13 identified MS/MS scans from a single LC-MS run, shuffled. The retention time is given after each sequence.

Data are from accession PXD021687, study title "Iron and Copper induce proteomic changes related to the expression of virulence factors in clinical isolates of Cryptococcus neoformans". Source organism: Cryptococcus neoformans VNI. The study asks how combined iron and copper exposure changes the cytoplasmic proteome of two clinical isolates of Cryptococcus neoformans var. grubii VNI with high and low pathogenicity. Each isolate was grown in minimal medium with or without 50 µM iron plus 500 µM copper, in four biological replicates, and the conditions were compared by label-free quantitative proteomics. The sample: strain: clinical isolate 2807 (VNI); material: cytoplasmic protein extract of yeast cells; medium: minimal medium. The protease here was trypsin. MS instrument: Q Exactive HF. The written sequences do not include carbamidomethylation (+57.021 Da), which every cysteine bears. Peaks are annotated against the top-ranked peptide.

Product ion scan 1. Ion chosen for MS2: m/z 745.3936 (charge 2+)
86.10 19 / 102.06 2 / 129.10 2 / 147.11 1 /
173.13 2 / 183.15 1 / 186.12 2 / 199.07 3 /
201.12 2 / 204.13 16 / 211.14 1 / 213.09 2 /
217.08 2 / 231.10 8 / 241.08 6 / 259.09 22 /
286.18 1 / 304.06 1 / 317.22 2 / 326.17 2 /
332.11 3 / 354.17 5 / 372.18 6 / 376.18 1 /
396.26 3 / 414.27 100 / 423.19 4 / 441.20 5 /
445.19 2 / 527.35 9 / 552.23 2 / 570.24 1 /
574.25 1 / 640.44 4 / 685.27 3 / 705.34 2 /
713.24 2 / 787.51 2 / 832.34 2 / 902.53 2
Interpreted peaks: 86.10: immonium L/I, 102.06: a1, 129.10: y1-H2O, 147.11: y1, 173.13: internal LS-CO, 183.15: internal IP-CO, 186.12: y2-H2O, 199.07: internal SE-H2O, 201.12: internal LS, 204.13: y2, 211.14: internal IP, 217.08: internal SE, 231.10: a2, 241.08: b2-H2O, 259.09: b2, 317.22: y3, 332.11: internal SED, 354.17: b3-H2O, 372.18: b3, 376.18: internal DFL, 396.26: y4-H2O, 414.27: y4, 441.20: b4-H2O, 445.19: internal LSED, 527.35: y5, 570.24: b5-H2O, 640.44: y6, 685.27: b6-H2O, 787.51: y7, 832.34: b7-H2O, 902.53: y8
Call: EELSEDFLIPIGK, probability 0.99
RT (min): 114.0

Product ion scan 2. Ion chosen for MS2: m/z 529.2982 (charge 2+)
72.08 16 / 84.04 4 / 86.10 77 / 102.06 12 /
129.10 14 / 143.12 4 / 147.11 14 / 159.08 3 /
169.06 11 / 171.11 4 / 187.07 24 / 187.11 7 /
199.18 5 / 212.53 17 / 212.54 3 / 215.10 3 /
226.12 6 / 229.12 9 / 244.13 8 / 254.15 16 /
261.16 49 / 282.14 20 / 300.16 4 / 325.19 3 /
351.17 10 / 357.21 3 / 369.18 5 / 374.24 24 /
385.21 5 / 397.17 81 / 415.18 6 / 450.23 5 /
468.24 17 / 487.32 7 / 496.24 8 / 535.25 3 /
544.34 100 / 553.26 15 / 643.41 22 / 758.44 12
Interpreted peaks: 72.08: immonium V, 84.04: immonium E-H2O, 86.10: immonium L/I, 102.06: a1, 129.10: y1-H2O, 143.12: internal GL-CO, 147.11: y1, 159.08: a2, 169.06: b2-H2O, 171.11: internal GL, 187.07: b2, 187.11: internal DV-CO, 215.10: internal DV, 229.12: internal LD, 244.13: y2-NH3, 261.16: y2, 282.14: b3-H2O, 300.16: b3, 357.21: y3-NH3, 374.24: y3, 385.21: internal GLDV, 397.17: b4-H2O, 415.18: b4, 487.32: y4, 496.24: b5-H2O, 544.34: y5, 553.26: b6-H2O, 643.41: y6, 758.44: y7
Call: EGLDVGLINK, probability 0.99
RT (min): 73.3

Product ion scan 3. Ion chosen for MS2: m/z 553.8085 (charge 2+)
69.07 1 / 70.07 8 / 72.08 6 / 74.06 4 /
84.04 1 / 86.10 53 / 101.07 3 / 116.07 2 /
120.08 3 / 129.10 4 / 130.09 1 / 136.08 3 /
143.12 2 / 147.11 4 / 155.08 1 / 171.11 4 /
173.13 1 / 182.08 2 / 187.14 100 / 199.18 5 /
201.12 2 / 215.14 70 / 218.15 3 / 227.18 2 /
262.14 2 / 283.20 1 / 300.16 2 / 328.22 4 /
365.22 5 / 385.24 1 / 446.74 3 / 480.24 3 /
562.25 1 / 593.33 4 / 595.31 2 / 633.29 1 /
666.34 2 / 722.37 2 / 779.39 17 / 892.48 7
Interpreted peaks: 74.06: a1, 84.04: immonium E-H2O, 86.10: immonium L/I, 120.08: immonium F, 129.10: y1-H2O, 130.09: y1-NH3, 143.12: internal IG-CO, 147.11: y1, 171.11: internal IG, 187.14: a2, 199.18: internal LI-CO, 201.12: y2-NH3, 215.14: b2, 218.15: y2, 227.18: internal LI, 300.16: internal IGE, 328.22: b3, 365.22: y3, 385.24: b4, 446.74: y8++, 480.24: y4, 593.33: y5, 722.37: y6, 779.39: y7, 892.48: y8
Call: TLIGEIDFAK, probability 0.99
RT (min): 90.1

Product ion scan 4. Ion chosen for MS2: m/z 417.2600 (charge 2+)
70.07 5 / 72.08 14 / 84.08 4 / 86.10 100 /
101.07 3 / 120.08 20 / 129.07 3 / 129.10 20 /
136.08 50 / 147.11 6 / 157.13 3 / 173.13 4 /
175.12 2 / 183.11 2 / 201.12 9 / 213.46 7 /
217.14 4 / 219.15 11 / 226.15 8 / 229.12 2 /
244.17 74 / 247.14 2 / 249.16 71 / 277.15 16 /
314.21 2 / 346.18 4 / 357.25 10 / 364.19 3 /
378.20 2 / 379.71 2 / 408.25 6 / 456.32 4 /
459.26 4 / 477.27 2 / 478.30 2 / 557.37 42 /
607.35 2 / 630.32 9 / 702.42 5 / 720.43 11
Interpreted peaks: 70.07: immonium P, 72.08: immonium V, 84.08: immonium K-NH3, 86.10: immonium L/I, 129.10: y1-H2O, 136.08: immonium Y, 147.11: y1, 173.13: internal TV-CO, 183.11: internal TV-H2O, 201.12: internal TV, 226.15: y2-H2O, 244.17: y2, 249.16: a2, 277.15: b2, 314.21: internal TVI, 346.18: internal YTV-H2O, 357.25: y3, 364.19: internal YTV, 378.20: b3, 408.25: prec-H2O++, 456.32: y4, 459.26: b4-H2O, 477.27: b4, 557.37: y5, 702.42: y6-H2O, 720.43: y6
Call: LYTVIPK, probability 0.99
RT (min): 55.3

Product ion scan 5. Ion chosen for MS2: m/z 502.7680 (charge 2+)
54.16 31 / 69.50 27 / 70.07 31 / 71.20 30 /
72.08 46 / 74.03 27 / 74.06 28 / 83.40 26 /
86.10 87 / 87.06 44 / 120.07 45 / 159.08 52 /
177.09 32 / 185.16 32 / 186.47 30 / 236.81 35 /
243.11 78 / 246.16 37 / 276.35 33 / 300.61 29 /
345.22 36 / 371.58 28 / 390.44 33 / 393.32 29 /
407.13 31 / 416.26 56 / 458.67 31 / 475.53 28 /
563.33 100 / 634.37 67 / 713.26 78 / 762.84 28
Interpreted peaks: 72.08: immonium V, 87.06: immonium N, 243.11: b3, 246.16: y2, 345.22: y3, 416.26: y4, 563.33: y5, 634.37: y6
Call: GANQAFAVAR, probability 0.99
RT (min): 37.5

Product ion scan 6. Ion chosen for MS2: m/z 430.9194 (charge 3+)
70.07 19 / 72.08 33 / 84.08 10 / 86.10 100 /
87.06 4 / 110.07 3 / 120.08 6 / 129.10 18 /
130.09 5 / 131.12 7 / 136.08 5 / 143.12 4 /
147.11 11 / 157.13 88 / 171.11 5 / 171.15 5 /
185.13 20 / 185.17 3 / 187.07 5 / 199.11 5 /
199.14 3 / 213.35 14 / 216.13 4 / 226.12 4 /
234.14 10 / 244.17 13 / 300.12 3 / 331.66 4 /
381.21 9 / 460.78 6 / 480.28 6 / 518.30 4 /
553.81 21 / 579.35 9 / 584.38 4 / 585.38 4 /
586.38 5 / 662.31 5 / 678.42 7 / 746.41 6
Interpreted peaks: 72.08: immonium V, 84.08: immonium K-NH3, 86.10: immonium L/I, 87.06: immonium N, 120.08: immonium F, 129.10: y1-H2O, 130.09: y1-NH3, 147.11: y1, 157.13: a2, 171.15: internal VV-CO, 185.13: b2, 187.07: internal AD, 199.14: internal VV, 216.13: y2-H2O, 234.14: y2, 381.21: y3, 460.78: y8++, 480.28: y4, 518.30: y9++, 553.81: y10++, 579.35: y5, 678.42: y6
Call: AIADNKVVVFSK, probability 0.99
RT (min): 50.5

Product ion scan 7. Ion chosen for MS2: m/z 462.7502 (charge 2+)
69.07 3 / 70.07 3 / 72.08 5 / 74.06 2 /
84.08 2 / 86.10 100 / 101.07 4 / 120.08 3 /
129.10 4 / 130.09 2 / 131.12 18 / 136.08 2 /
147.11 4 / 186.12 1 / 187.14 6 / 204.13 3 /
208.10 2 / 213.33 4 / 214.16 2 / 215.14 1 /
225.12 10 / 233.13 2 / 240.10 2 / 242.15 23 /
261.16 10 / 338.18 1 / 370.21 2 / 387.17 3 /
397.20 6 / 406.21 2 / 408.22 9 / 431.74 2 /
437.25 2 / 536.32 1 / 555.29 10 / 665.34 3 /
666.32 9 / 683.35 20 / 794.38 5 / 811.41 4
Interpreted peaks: 84.08: immonium K-NH3, 86.10: immonium L/I, 101.07: immonium Q, 120.08: immonium F, 129.10: y1-H2O, 130.09: y1-NH3, 147.11: y1, 186.12: y2-H2O, 204.13: y2, 214.16: a2, 225.12: b2-NH3, 242.15: b2, 261.16: y3, 370.21: b3, 406.21: y7++, 408.22: y4, 555.29: y5, 666.32: y6-NH3, 683.35: y6, 794.38: y7-NH3, 811.41: y7
Call: IQQFFGGK, probability 0.99
RT (min): 51.0

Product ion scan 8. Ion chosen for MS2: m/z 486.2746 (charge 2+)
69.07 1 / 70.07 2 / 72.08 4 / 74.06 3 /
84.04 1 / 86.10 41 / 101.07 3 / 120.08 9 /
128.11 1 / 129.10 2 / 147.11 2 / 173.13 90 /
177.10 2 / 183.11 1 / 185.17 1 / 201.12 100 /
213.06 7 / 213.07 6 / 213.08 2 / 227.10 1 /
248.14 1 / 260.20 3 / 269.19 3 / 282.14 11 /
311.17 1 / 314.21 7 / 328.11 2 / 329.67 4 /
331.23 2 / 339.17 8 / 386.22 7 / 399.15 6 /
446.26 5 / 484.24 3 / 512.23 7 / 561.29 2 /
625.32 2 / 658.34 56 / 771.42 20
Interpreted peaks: 70.07: immonium P, 72.08: immonium V, 74.06: a1, 86.10: immonium L/I, 129.10: y1-H2O, 147.11: y1, 173.13: a2, 183.11: b2-H2O, 201.12: b2, 260.20: y2, 314.21: b3, 328.11: internal PDD, 329.67: y6++, 331.23: y3, 386.22: y7++, 399.15: internal PDDA, 446.26: y4, 512.23: internal PDDAI, 561.29: y5, 658.34: y6, 771.42: y7
Call: TVIPDDAIK, probability 0.99
RT (min): 53.6

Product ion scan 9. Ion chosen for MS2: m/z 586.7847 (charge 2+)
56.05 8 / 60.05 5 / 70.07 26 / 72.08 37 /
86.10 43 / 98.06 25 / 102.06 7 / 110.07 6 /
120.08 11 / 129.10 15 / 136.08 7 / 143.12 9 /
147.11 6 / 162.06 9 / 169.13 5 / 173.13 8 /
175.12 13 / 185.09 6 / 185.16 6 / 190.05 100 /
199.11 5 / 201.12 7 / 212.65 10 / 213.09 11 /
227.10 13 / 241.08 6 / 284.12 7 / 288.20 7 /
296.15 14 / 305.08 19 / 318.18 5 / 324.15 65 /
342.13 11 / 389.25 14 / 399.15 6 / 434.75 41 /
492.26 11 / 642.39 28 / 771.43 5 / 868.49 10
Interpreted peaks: 70.07: immonium P, 72.08: immonium V, 86.10: immonium L/I, 102.06: immonium E, 162.06: a1, 173.13: internal VT-CO, 175.12: y1, 185.09: internal DP-CO, 190.05: b1, 199.11: internal PE-CO, 201.12: internal VT, 213.09: internal DP, 227.10: internal PE, 241.08: b2-CH4SO, 284.12: internal PEG, 288.20: y2, 305.08: b2, 342.13: internal DPE, 389.25: y3, 399.15: internal DPEG, 434.75: y8++, 492.26: y9++, 642.39: y6, 771.43: y7, 868.49: y8
Call: [Acetyl]-M[Oxidation]DPEGPVTLR, probability 0.99
RT (min): 72.4

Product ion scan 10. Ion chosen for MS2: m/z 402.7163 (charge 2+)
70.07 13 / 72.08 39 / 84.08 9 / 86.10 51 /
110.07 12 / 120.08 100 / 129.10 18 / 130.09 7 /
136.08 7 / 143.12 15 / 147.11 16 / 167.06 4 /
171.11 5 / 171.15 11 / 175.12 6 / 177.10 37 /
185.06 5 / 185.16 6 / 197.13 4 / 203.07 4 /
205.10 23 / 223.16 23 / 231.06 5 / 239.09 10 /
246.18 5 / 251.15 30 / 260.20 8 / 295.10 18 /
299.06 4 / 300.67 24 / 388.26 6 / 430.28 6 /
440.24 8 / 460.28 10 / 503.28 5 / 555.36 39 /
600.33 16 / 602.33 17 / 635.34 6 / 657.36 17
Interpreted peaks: 70.07: immonium P, 84.08: immonium K-NH3, 86.10: immonium L/I, 120.08: immonium F, 129.10: y1-H2O, 130.09: y1-NH3, 147.11: y1, 177.10: a2, 205.10: b2, 260.20: y2, 300.67: y6++, 388.26: y4, 503.28: y5, 600.33: y6, 657.36: y7
Call: FGPDGALK, probability 0.99
RT (min): 43.6

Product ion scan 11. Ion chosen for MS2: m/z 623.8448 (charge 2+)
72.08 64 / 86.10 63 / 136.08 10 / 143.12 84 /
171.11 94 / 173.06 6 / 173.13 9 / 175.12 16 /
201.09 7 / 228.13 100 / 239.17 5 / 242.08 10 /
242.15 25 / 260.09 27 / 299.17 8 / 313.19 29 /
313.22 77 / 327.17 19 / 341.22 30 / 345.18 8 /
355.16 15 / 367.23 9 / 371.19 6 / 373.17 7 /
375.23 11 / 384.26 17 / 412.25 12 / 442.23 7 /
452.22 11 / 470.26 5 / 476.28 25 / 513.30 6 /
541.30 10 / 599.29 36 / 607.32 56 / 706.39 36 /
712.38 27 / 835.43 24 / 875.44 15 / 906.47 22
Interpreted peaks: 72.08: immonium V, 86.10: immonium L/I, 143.12: a2, 171.11: b2, 175.12: y1, 201.09: internal AE, 228.13: b3, 242.15: internal AGL, 313.19: internal AGLA, 313.22: a4, 341.22: b4, 371.19: internal GLAE, 375.23: y3, 384.26: a5, 412.25: b5, 476.28: y4, 513.30: a6, 541.30: b6, 607.32: y5, 706.39: y6, 835.43: y7, 906.47: y8
Call: VAGLAEVMTSIR, probability 0.99
RT (min): 93.0

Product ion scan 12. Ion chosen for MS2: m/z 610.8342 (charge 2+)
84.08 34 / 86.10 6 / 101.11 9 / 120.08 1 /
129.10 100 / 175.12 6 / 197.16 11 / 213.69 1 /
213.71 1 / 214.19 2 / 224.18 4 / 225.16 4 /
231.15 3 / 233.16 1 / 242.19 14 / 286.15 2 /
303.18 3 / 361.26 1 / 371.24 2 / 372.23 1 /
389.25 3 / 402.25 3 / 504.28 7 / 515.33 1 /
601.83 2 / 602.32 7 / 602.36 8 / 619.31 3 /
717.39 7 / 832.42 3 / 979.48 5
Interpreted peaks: 84.08: immonium K-NH3, 86.10: immonium L/I, 101.11: a1, 120.08: immonium F, 175.12: y1, 214.19: a2, 224.18: b2-H2O, 225.16: b2-NH3, 242.19: b2, 286.15: y2-NH3, 303.18: y2, 361.26: a3, 371.24: b3-H2O, 372.23: b3-NH3, 389.25: b3, 402.25: y3, 504.28: b4, 515.33: y4, 601.83: prec-H2O++, 602.32: prec-NH3++, 602.36: y5, 619.31: b5, 717.39: y6, 832.42: y7, 979.48: y8
Call: KIFDDSLVQR, probability 0.99
RT (min): 57.0

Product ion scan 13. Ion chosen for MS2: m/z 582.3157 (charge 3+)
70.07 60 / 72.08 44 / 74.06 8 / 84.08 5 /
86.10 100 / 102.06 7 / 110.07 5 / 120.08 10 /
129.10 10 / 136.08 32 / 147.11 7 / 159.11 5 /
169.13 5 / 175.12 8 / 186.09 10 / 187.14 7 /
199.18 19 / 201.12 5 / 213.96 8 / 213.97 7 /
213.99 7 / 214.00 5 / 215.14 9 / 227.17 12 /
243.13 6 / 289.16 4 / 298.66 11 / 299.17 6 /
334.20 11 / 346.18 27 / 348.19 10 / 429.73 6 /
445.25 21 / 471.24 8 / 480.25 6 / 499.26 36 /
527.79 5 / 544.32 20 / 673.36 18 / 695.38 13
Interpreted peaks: 70.07: immonium P, 72.08: immonium V, 74.06: immonium T, 86.10: immonium L/I, 102.06: immonium E, 120.08: b2-NH3++, 136.08: immonium Y, 175.12: y1, 187.14: internal TL-CO, 215.14: internal TL, 243.13: internal LE, 289.16: y2, 298.66: b5++, 346.18: y3, 348.19: b6++, 429.73: b7++, 445.25: y4, 471.24: b8-H2O++, 480.25: b8++, 499.26: b4, 527.79: b9-H2O++, 544.32: y5, 673.36: y6, 695.38: b6
Call: RVENPVYTLEVVGNR, probability 0.99
RT (min): 74.4